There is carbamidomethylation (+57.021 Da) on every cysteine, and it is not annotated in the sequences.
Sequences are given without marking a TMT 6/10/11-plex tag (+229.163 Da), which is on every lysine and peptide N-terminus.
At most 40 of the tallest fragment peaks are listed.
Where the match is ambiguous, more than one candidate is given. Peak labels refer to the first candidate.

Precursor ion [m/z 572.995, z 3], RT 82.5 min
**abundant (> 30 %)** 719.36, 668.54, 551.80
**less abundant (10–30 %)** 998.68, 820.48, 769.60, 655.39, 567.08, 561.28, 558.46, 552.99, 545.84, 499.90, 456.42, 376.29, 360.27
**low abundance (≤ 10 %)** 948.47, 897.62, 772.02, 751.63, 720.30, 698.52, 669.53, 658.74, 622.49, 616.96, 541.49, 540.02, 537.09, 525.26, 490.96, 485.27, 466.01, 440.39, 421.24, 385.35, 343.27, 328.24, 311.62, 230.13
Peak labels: 485.27 y3+ +YM(ox)R, 719.36 y5+ +PH, 360.27 y5++, 820.48 y6+ +T, 948.47 y7+ +Q, 525.26 y8++ +T, 343.27 b1+ +I, 456.42 b2+ +L, 668.54 b4+ +IV, 769.60 b5+ +T, 897.62 b6+ +Q, 998.68 b7+ +T, 499.90 b7++, 616.96 b9++ +PH, 698.52 b10++ +Y, 772.02 b11++ +M(ox), 751.63 b5-H2O+, 440.39 b6-H2O++, 490.96 b7-H2O++, 541.49 a3+, 567.08 prec-H2O+++, 669.53 b4+ iso1, 720.30 y5+ iso1
Putative peptide: ILIVTQTPHYM(ox)R 0.99
Mods: oxidation on M11
Molecular formula: C75[13C]4H130N19[15N]O20S
Matched intensity: 50%
Bond coverage: 9 of 11
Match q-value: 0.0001
Protein match: La-related protein 1 (LARP1, Q6PKG0)
Species: Homo sapiens
Precursor neutral mass: 1715.963 Da

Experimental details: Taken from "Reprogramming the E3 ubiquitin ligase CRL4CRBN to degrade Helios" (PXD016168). Taxon: Homo sapiens. Recorded for this sample: run type: fraction series; strain: Jurkat; material: cells; health: T-cell acute lymphoblastic leukemia cell line; time: 4 hours; tmt channels: vehicle (DMSO) x3, ALV1 1 µM, ALV2 1 µM; fraction: 8. Peptides were produced with trypsin as the protease. Fragmentation was carried out by CID, with Orbitrap Fusion Lumos as the instrument. Expect fragment mass errors of up to 0.5 m/z.